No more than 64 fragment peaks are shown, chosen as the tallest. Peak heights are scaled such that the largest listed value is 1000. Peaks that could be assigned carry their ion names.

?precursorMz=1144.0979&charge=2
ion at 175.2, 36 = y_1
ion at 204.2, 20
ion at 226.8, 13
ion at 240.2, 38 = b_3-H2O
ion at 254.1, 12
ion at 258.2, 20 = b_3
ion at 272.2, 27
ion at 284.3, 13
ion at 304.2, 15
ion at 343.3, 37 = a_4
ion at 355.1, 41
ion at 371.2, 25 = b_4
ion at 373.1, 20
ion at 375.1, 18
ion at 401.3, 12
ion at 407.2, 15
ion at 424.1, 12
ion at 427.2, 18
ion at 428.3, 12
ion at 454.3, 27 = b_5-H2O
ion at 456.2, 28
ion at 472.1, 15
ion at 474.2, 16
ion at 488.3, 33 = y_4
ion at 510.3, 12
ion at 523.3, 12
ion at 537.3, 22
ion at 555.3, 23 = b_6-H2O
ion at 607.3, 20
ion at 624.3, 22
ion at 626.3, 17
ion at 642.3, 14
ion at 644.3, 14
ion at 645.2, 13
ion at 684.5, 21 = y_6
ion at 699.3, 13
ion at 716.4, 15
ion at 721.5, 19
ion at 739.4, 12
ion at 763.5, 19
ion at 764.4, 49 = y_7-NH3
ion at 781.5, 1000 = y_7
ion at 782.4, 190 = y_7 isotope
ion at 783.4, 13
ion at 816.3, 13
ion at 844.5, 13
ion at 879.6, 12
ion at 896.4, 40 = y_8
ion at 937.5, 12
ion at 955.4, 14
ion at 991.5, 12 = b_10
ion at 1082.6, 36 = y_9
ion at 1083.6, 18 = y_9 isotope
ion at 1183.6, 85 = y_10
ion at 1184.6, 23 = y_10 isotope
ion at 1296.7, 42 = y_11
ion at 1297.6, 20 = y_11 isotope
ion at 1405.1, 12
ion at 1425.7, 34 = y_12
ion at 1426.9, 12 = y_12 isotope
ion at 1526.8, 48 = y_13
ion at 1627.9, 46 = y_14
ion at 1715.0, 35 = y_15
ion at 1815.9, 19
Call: VTGLTTSTTELTWDPPVLAER (confidence 0.99)
Backbone bonds with an ion: 14 of 20
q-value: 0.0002
Residues whose order the peaks leave open: V1-G3, P16-V17, L18-E20

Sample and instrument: The origin of the sample is Mus musculus. Digested with trypsin. How were the spectra acquired? On Orbitrap Fusion Lumos, using HCD. The fragment scans are low resolution (about ±0.5 m/z).